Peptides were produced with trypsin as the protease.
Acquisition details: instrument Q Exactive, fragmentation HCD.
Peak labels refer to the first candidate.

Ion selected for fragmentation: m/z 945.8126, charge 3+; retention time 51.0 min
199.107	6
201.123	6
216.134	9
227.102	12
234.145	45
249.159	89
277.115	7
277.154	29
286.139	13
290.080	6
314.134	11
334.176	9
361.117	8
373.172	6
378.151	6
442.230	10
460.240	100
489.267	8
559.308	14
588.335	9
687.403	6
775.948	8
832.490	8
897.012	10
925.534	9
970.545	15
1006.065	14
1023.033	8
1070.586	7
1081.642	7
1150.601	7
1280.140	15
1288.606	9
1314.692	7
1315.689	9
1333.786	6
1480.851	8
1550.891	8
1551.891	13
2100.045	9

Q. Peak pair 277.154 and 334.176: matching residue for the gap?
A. Difference 57.022, in line with glycine (G) (residue mass 57.021).

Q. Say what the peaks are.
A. y2 (234.145), y4 (460.240), y5 (559.308), y9 (925.534), y10 (1081.642), y14 (1550.891), y14++ (775.948), y15++ (832.490), y16++ (897.012), y17++ (970.545), y18++ (1006.065), y19++ (1070.586), y20++ (1150.601), y23++ (1280.140), b2 (277.154), b3 (334.176), y2-H2O (216.134), y4-H2O (442.230), a2 (249.159), internal PE-CO (199.107), internal PE (227.102), internal C(cam)E (290.080), internal PES (314.134), internal C(cam)EA (361.117), internal LGSD (373.172), y14 isotope (1551.891)

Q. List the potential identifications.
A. YLGSDC(cam)EAFEIEQVIRPAVVVPESK - 99%

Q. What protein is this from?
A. Magnesium and cobalt efflux protein CorC (VSAL_I0993, B6EIN5), residues 123 to 147.

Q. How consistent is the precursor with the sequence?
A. The theoretical value, m/z 945.8126, yields a relative error of 0.0 ppm.